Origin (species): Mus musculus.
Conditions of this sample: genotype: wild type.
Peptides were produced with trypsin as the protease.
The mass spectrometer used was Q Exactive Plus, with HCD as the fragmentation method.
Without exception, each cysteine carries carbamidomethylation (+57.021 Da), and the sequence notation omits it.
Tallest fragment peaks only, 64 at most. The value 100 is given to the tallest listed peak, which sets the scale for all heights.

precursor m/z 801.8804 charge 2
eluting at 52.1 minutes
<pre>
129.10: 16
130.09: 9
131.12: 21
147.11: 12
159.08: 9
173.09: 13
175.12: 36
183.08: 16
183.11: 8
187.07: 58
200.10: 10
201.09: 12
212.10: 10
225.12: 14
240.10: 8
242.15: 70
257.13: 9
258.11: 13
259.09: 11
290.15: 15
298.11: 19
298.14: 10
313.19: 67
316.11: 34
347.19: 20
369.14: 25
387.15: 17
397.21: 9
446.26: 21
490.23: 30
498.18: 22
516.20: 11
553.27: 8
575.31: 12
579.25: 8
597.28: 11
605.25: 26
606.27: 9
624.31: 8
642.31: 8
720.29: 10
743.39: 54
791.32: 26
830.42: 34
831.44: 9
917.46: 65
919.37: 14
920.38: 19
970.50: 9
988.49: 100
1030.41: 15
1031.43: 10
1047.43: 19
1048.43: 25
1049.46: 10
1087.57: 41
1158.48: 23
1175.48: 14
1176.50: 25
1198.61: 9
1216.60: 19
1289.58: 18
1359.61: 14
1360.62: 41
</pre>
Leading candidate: EAGEQ(deam)VASSPAEVAEK - firm
Formula: C66H107N17O29
Precursor mass error: +2.6 ppm
Explained intensity: 46%
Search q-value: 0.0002
Neutral mass: 1601.746 Da
Order taken from the database: E1-A2, P10-A11, A14-E15
Fragment ions: 147.11 = y1 | 347.19 = y3 | 446.26 = y4 | 575.31 = y5 | 743.39 = y7 | 830.42 = y8 | 917.46 = y9 | 988.49 = y10 | 1087.57 = y11 | 1216.60 = y12 | 201.09 = b2 | 258.11 = b3 | 387.15 = b4 | 516.20 = b5 | 129.10 = y1-H2O | 130.09 = y1-NH3 | 970.50 = y10-H2O | 1198.61 = y12-H2O | 183.08 = b2-H2O | 240.10 = b3-H2O | 369.14 = b4-H2O | 498.18 = b5-H2O | 173.09 = a2 | 298.11 = int. GEQ(deam)-H2O | 298.14 = int. PAE | 316.11 = int. GEQ(deam) | 397.21 = int. PAEV